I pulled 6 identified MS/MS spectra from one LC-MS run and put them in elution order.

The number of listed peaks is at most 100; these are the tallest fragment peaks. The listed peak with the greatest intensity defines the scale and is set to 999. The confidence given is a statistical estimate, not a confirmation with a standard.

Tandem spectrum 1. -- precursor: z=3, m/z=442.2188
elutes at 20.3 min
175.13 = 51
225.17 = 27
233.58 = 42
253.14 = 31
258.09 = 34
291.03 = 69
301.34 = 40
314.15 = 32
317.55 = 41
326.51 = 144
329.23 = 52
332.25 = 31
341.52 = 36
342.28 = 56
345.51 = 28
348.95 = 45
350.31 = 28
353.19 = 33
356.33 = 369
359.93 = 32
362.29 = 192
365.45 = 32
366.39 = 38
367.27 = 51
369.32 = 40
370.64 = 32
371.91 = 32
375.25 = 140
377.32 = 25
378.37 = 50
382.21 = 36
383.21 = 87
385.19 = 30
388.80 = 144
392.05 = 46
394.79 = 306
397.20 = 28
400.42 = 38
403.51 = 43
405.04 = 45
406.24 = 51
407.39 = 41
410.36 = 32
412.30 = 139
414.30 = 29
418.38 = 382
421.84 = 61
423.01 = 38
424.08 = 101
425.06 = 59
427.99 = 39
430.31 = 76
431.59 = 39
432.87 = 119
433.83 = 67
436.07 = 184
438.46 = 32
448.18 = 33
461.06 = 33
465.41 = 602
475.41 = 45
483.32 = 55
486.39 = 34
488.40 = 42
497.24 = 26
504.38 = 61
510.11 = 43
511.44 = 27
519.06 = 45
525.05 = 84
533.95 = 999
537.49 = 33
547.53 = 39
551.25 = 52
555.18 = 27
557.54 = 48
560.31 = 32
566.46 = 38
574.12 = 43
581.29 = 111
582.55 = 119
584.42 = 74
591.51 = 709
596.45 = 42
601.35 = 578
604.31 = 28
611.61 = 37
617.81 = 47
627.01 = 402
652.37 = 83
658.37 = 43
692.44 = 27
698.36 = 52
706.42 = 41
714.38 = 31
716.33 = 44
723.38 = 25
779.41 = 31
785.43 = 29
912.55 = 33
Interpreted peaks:
ion	m/z
y1 +R	175.13
y3 +SL	375.25
y4 +E	504.38
y5 +P	601.35
y6 +D	716.33
y8^2+ +GR	465.41
y9^2+ +H	533.95
y9^3+	356.33
y10^2+ +D	591.51
y10^3+	394.79
y11^2+ +A	627.01
y11^3+	418.38
b3 +AAD	258.09
b7	723.38
b7^2+	362.29
y9-H2O^2+	525.05
y10-H2O^2+	582.55
precursor-H2O^3+	436.07
Putative peptide: AADHGRDPESLR picked at isotope +1, confident
PTMs: none
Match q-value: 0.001
Order not shown by the fragments: G5-R6, S10-L11

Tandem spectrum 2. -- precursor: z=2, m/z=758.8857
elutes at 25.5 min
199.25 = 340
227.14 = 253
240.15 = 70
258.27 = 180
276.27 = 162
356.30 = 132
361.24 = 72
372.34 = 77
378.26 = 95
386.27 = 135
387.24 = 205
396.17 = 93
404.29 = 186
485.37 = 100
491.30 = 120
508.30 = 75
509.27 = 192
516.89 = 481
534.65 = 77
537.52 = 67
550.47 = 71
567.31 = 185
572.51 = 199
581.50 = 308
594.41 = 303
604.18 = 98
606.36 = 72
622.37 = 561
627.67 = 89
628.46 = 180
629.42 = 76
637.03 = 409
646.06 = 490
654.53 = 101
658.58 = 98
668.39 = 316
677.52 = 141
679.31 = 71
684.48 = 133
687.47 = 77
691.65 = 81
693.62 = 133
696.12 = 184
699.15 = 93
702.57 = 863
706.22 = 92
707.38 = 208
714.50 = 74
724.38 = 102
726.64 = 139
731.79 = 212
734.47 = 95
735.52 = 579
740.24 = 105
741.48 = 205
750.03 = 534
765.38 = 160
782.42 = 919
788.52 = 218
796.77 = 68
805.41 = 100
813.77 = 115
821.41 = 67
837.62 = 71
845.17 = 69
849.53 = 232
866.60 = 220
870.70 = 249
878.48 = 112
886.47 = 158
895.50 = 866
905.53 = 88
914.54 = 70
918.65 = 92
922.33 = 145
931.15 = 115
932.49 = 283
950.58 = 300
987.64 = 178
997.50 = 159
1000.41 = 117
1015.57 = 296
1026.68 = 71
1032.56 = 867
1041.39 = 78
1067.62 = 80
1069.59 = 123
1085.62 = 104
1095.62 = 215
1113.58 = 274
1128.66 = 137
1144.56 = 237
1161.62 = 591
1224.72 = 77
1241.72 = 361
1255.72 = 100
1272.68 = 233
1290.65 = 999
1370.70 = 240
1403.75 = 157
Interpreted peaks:
ion	m/z
y2 +EK	276.27
y3 +Q	404.29
y4 +Y	567.31
y5 +T	668.39
y6 +N	782.42
y7 +I	895.50
y8 +H	1032.56
y8^2+	516.89
y9 +E	1161.62
y9^2+	581.50
y10 +Q[Deamidated]	1290.65
y10^2+	646.06
y11 +L	1403.75
y11^2+	702.57
b2 +IL	227.14
b3 +Q[Deamidated]	356.30
b4 +E	485.37
b5 +H	622.37
b6 +I	735.52
b7 +N	849.53
b8 +T	950.58
b9 +Y	1113.58
b10 +Q	1241.72
b11 +E	1370.70
y3-H2O	386.27
y3-NH3	387.24
y6-NH3	765.38
y7-NH3	878.48
y8-NH3	1015.57
y9-NH3	1144.56
y10-H2O	1272.68
b8-H2O	932.49
b9-H2O	1095.62
b10-NH3	1224.72
a2	199.25
a5	594.41
a7	821.41
a9	1085.62
precursor-H2O^2+	750.03
Putative peptide: ILQ[Deamidated]EHINTYQEK, confident
PTMs: deamidation on Q3
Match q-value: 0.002
Order not shown by the fragments: none

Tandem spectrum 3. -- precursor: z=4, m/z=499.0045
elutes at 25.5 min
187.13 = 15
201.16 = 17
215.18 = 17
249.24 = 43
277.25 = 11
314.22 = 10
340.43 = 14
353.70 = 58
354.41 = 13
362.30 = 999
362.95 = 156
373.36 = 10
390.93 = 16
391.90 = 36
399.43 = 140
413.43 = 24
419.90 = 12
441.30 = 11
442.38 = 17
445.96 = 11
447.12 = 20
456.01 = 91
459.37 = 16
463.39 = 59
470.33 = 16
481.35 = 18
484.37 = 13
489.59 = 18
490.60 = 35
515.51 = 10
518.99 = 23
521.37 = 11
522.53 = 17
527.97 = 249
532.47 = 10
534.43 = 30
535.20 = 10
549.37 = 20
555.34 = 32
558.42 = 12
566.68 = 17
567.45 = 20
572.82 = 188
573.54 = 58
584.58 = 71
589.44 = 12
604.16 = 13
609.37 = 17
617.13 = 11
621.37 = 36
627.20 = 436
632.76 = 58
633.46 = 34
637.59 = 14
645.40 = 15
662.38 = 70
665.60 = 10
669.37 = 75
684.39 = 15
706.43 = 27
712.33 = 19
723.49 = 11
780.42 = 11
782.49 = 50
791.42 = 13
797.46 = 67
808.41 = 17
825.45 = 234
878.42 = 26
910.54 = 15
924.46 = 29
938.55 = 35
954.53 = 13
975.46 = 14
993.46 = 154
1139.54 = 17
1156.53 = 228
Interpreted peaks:
ion	m/z
y6^2+	362.30
y8^2+ +SD	463.39
y9^2+ +E	527.97
y10^2+ +I	584.58
y14^3+	572.82
y15^3+ +Y	627.20
b5	662.38
b6 +Y	825.45
b6^2+	413.43
b7 +I	938.55
y6-NH3	706.43
y9-H2O^2+	518.99
a2	249.24
a6	797.46
Putative peptide: LYDRNYIESDPPRPTR picked at isotope +1, confident
PTMs: none
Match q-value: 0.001
Order not shown by the fragments: D3-N5, S9-D10, P11-R16

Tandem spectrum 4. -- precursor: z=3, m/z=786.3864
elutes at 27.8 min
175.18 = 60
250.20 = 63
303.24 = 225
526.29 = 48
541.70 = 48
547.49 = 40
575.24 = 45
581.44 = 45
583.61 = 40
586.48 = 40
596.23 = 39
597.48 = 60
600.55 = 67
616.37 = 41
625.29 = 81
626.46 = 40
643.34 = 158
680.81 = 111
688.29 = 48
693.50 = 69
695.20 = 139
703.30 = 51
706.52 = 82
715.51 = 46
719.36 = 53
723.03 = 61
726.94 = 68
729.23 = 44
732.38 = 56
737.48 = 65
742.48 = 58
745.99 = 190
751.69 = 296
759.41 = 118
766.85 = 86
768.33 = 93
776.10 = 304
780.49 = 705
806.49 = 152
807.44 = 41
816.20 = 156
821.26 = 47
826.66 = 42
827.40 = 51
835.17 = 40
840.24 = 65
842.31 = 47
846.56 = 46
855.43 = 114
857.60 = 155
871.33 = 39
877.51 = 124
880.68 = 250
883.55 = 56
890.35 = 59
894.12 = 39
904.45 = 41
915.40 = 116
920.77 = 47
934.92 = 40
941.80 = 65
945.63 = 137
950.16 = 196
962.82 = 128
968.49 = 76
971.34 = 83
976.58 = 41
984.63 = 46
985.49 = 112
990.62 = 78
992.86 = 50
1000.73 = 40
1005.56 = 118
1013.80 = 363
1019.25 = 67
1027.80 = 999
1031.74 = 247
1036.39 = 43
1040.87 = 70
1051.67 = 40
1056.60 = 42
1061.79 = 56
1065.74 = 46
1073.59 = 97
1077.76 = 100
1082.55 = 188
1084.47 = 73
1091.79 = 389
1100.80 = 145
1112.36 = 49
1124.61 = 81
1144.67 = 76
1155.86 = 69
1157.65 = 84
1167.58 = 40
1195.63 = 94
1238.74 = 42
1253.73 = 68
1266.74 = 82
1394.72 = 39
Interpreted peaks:
ion	m/z
y1 +R	175.18
y2 +Q	303.24
y5 +PNE	643.34
y6 +Y	806.49
y12^2+	695.20
y13^2+ +I	751.69
y14^2+ +E	816.20
y15^2+ +E	880.68
b4	597.48
b6 +EE	855.43
b7 +I	968.49
b9 +GG	1082.55
b10 +L	1195.63
b11 +A	1266.74
b12 +Q	1394.72
b13^2+ +R	776.10
b14^2+ +Y	857.60
b17^2+ +PNE	1027.80
b18^2+ +Q	1091.79
y8-NH3	1073.59
b13-H2O^2+	766.85
a2	250.20
precursor-H2O^3+	780.49
y6 isotope	807.44
Putative peptide: NYYREEIGGLAQRYPNEQR picked at isotope +1, confident
PTMs: none
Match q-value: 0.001
Order not shown by the fragments: N1-R4, P15-E17

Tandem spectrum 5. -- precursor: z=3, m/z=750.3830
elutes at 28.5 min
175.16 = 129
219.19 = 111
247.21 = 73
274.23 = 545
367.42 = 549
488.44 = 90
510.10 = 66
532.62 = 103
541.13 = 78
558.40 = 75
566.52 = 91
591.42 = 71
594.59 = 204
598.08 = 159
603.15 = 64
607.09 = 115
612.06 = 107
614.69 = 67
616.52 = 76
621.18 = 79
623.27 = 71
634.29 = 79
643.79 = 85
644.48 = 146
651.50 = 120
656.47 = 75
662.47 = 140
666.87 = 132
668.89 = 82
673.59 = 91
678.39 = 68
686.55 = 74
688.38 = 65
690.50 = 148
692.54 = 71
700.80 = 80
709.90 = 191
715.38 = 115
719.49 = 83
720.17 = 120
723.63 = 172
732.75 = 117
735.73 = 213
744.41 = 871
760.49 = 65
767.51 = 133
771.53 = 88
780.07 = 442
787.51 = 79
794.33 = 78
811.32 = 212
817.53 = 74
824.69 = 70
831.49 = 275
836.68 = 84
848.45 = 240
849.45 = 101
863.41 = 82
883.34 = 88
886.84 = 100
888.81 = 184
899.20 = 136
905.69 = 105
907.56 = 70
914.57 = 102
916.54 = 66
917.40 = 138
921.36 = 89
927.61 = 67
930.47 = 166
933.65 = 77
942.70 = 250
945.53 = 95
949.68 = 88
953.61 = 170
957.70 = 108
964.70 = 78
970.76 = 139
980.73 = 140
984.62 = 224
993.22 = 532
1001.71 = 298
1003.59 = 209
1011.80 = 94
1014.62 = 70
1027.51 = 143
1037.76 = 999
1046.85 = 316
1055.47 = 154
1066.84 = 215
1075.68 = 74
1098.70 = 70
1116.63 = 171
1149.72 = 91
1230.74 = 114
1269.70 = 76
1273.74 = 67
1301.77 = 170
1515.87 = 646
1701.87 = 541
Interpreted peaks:
ion	m/z
y1 +R	175.16
y4^2+ +TRD	274.23
y6^2+ +AD	367.42
y7 +D	848.45
y9^2+ +AV	510.10
y11^2+ +LN	623.27
y12^2+ +S	666.87
y14^2+ +PE	780.07
y16^2+ +VR	907.56
y18^2+ +TS	1001.71
b2 +VF	247.21
b6	690.50
b7 +P	787.51
b8 +E	916.54
b9 +S	1003.59
b10 +L	1116.63
b11 +N	1230.74
b12 +A	1301.77
b12^2+	651.50
b13^2+ +V	700.80
b14 +D	1515.87
b16 +AD	1701.87
b19^2+ +TRD	1037.76
y6-H2O	715.38
y8-NH3	930.47
b10-H2O	1098.70
b11-H2O^2+	607.09
a2	219.19
y5 or a6	662.47
precursor-H2O^3+	744.41
y7 isotope	849.45
Putative peptide: VFTSVRPESLNAVDADTRDR picked at isotope +1, confident
PTMs: none
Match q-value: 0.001
Order not shown by the fragments: V1-F2, T3-S4, V5-R6, A15-D16, T17-D19

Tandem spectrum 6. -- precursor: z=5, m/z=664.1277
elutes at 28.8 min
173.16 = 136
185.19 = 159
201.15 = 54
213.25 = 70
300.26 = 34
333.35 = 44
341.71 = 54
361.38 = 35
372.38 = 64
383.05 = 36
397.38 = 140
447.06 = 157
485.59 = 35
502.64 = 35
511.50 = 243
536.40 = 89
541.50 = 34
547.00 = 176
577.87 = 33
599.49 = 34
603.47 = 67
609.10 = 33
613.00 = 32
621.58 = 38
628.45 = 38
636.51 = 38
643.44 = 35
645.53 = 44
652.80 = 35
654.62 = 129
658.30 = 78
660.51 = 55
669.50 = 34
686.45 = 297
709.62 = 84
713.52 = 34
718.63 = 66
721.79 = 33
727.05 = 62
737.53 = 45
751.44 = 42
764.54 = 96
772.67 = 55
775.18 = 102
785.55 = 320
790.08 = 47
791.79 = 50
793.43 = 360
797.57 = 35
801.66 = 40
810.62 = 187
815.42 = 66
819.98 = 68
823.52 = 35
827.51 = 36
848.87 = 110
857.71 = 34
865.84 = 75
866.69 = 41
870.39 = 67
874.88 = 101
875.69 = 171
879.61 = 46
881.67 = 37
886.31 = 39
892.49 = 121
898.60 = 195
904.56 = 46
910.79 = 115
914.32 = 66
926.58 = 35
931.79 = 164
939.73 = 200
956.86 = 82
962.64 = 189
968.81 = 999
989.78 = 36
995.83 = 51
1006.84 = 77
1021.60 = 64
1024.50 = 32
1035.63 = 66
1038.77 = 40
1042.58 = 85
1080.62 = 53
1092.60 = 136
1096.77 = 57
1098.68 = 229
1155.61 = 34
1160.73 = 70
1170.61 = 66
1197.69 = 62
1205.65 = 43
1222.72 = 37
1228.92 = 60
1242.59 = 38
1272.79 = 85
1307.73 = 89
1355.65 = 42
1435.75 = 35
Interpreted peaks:
ion	m/z
y3 +LTK	361.38
y8	926.58
y10 +ED	1170.61
y11 +H	1307.73
y12 +Q	1435.75
y14^2+ +AI	810.62
y15^2+ +E	874.88
y16^2+ +I	931.79
y20^2+	1160.73
y22^2+ +SH	1272.79
y24^3+ +NA	910.79
y25^3+ +S	939.73
y26^3+ +S	968.81
b2 +IV	213.25
b3 +S	300.26
y9-NH3	1024.50
a2	185.19
y13^2+ or b15-H2O^2+	775.18
b16^2+ or y22^3+	848.87
Putative peptide: IVSLSSNASHENSQIEAIQHEDEHEAVLTK picked at isotope +1, confident
PTMs: none
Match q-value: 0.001
Order not shown by the fragments: I1-V2, N7-A8, S9-H10, E11-Q14, A17-I18, E21-D22, E23-V27, L28-K30

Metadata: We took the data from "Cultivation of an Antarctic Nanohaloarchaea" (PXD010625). Sample details: run type: fraction series; organism: Candidatus Nanohaloarchaeum antarcticus with Halorubrum lacusprofundi (enrichment co-culture); material: cells (whole cell protein extract); extract: SDS-PAGE gel slice, in-gel trypsin digest; fraction: gel slice 95-175 kDa. Proteins were digested with trypsin. Acquisition was done on Orbitrap Fusion Lumos. Fragment masses are of low resolution, good to about 0.5 m/z.